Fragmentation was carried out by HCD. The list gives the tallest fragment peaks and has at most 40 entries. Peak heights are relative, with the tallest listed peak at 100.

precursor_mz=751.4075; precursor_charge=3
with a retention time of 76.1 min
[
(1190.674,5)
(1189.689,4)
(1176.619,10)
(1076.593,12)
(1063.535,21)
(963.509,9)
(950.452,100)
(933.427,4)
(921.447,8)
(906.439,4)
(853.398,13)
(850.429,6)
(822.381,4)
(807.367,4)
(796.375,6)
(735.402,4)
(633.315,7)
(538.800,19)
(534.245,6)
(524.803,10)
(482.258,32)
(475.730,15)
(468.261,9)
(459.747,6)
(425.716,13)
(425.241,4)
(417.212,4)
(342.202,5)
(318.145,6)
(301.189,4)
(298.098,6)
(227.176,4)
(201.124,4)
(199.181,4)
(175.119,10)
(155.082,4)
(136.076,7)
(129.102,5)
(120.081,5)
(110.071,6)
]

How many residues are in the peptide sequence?
The peptide is 19 residues long.

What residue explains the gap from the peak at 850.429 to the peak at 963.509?
A gap of 113.080 fits leucine or isoleucine (L/I), residue mass 113.084.

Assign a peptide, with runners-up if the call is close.
HC[+57.0215]KPLVDILILPGYVQAC[+57.0215]R
Assignment confidence: confident
Also possible: none close

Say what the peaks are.
ion	m/z
y1 +R	175.119
y4 +QAC[+57.0215]	534.245
y5 +V	633.315
y6 +Y	796.375
y7 +G	853.398
y8 +P	950.452
y8++	475.730
y9 +L	1063.535
y10 +I	1176.619
b2 +HC[+57.0215]	298.098
b6	735.402
b7 +D	850.429
b7++	425.716
b8 +I	963.509
b8++	482.258
b9 +L	1076.593
b9++	538.800
y8-NH3	933.427
internal PG	155.082
internal IL-CO	199.181
internal IL	227.176
internal PGY	318.145
internal DIL	342.202
internal PGYV	417.212
internal PLVD	425.241
imm H	110.071
imm Y	136.076

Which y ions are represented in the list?
y1, y4, y5, y6, y7, y8, y9 and y10.